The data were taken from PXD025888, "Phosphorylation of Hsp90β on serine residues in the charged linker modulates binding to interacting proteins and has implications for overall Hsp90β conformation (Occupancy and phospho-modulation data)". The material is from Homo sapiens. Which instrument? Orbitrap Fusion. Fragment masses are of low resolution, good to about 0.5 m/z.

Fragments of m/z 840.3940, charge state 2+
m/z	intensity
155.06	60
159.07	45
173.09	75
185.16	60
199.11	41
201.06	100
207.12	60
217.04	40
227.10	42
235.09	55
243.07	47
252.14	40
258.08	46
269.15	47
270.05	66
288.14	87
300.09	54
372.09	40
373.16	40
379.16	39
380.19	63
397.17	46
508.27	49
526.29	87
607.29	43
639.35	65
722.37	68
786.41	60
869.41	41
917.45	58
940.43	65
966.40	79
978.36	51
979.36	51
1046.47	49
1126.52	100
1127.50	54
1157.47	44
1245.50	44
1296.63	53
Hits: {"AESFAQEMFIEQNK[Label:13C(6)15N(2)]": "high"}
Calculated monoisotopic mass: 1678.7752 Da; Matched intensity: 39%; Protein match: Shootin-1 (SHTN1, A0MZ66); Residues: 231-244; Taxon: Homo sapiens; Neutral mass: 1678.773 Da
Fragment annotation:
m/z 155.06: y1+
m/z 173.09: a2+
m/z 201.06: b2+
m/z 269.15: y2+
m/z 270.05: b3-H2O+
m/z 288.14: b3+
m/z 379.16: y3-H2O+
m/z 397.17: y3+
m/z 526.29: y4+
m/z 639.35: y5+
m/z 786.41: y6+
m/z 917.45: y7+
m/z 1046.47: y8+
m/z 1245.50: y10+